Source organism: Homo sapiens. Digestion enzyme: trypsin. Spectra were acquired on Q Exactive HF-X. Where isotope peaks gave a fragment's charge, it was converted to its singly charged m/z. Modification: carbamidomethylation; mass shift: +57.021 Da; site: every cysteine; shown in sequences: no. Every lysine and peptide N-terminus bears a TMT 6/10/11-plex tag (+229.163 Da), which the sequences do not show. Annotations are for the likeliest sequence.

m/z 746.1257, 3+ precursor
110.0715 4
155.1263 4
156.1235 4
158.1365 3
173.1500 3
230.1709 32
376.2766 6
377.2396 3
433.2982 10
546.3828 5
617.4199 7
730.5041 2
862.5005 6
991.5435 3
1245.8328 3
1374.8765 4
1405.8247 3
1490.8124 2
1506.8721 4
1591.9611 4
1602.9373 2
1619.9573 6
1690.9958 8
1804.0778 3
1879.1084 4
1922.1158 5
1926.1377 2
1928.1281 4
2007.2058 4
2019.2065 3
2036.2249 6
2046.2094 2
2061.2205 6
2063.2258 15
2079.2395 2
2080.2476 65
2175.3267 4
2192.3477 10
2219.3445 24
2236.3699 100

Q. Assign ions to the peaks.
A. 230.17 tag ion; 376.28 y1; 377.24 b1; 433.30 y2; 546.38 y3; 617.42 y4; 730.50 y5; 862.50 b5; 991.54 b6; 1245.83 y8; 1374.88 y9; 1405.82 b8; 1506.87 b9; 1591.96 a10; 1602.94 b10-NH3; 1619.96 b10; 1691.00 b11; 1804.08 b12; 2236.37 parent

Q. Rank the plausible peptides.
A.
* FTLRDEGKTIAIGK - 99%

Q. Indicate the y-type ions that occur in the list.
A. y1, y2, y3, y4, y5, y8 and y9.

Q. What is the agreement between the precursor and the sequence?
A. The deviation from the calculated m/z of 746.1259 is -0.3 ppm.

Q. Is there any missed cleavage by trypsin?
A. The missed-cleavage count is 2, with no cut after R4 and K8.

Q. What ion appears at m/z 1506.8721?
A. It is b9 at m/z 1506.8721: the first 9 residues (FTLRDEGKT), charge 1+.